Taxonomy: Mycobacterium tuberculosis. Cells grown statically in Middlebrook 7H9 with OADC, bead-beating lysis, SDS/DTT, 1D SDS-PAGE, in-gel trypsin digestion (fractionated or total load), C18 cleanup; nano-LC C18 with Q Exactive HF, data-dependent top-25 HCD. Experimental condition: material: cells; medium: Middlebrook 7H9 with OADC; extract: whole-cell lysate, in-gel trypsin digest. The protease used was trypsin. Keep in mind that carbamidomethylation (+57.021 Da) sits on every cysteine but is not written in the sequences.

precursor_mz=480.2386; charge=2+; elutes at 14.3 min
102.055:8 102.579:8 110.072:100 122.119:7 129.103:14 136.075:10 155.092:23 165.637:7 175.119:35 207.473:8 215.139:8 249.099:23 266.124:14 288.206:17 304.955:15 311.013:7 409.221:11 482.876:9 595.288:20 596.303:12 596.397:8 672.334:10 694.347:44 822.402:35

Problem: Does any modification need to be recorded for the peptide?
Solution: Modifications to report: none.

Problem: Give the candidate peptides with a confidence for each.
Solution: HQVGESFR
Est. probability: 0.99
Runners-up: -

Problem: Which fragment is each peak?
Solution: imm. E 102.06, imm. H 110.07, y1 175.12, b2-NH3 249.10, b2 266.12, y3 409.22, y5 595.29, y6 694.35, y7 822.40